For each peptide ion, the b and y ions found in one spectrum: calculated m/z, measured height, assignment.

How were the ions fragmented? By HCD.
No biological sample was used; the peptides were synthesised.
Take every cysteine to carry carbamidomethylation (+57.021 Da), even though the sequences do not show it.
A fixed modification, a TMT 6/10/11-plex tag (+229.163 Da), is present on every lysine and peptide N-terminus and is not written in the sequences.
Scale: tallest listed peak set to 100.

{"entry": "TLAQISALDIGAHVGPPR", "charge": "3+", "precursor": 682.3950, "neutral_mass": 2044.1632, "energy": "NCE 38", "productMz": [643.398, 426.246, 515.339, 790.432, 525.314, 444.302, 1018.543, 756.482, 903.516, 331.690, 369.224, 662.373, 1142.662, 843.514, 452.262, 914.551, 331.218, 395.720, 175.119, 733.410, 1131.627, 1289.696, 1202.664, 272.172, 367.209, 509.775, 1027.635, 566.317, 1383.804, 760.935, 1312.767, 1255.746, 1402.780], "I": [100, 77, 63, 49, 40, 32, 25, 22, 22, 20, 20, 19, 17, 16, 14, 14, 12, 12, 10, 9, 9, 8, 6, 5, 5, 4, 4, 3, 3, 2, 2, 1, 1], "annotation": ["b(4)", "y(4)", "b(3)", "y(8)", "y(5)", "b(2)", "y(10)", "b(5)", "y(9)", "y(6)++", "y(3)", "y(6)", "b(9)", "b(6)", "y(9)++", "b(7)", "b(1)", "y(8)++", "y(1)", "y(7)", "y(11)", "y(13)", "y(12)", "y(2)", "y(7)++", "y(10)++", "b(8)", "y(11)++", "b(12)", "b(13)++", "b(11)", "b(10)", "y(14)"]}

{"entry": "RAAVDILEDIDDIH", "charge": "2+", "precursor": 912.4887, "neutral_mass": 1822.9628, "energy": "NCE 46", "productMz": [156.077, 742.441, 386.271, 606.843, 269.161, 1212.679, 855.525, 484.808, 528.346, 627.414, 549.329, 1097.652, 1440.790, 457.308, 968.609], "I": [100, 40, 10, 8, 7, 7, 5, 4, 4, 4, 3, 3, 3, 2, 2], "annotation": ["y(1)", "b(5)", "b(1)", "b(9)++", "y(2)", "b(9)", "b(6)", "b(7)++", "b(3)", "b(4)", "b(8)++", "b(8)", "b(11)", "b(2)", "b(7)"]}

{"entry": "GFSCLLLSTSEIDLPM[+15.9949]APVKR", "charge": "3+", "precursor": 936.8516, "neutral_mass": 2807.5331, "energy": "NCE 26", "productMz": [578.857, 1043.623, 1652.840, 522.315, 1020.575, 907.491, 692.913, 894.990, 951.532, 1317.718, 794.407, 851.474, 1107.607, 1271.734], "I": [100, 33, 33, 27, 27, 20, 13, 13, 13, 13, 7, 7, 7, 7], "annotation": ["y(8)++", "y(7)", "b(13)", "y(7)++", "b(7)", "b(6)", "y(10)++", "y(14)++", "y(15)++", "b(20)++", "b(5)", "y(13)++", "b(8)", "y(9)"]}

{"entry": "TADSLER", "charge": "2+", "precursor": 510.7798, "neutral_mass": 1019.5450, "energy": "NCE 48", "productMz": [175.119, 517.282, 504.278, 604.314, 402.255, 331.218, 619.305, 304.162, 717.398], "I": [100, 70, 51, 48, 15, 11, 6, 5, 4], "annotation": ["y(1)", "b(3)", "y(4)", "b(4)", "b(2)", "b(1)", "y(5)", "y(2)", "b(5)"]}

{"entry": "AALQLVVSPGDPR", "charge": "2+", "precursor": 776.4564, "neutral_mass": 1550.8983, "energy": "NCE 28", "productMz": [272.172, 1280.741, 924.608, 825.540, 1011.640, 613.387, 726.471, 175.119, 372.244, 485.328, 301.207, 541.273, 628.305], "I": [100, 44, 10, 8, 8, 4, 4, 2, 2, 2, 1, 1, 1], "annotation": ["y(2)", "b(11)", "b(7)", "b(6)", "b(8)", "b(4)", "b(5)", "y(1)", "b(2)", "b(3)", "b(1)", "y(5)", "y(6)"]}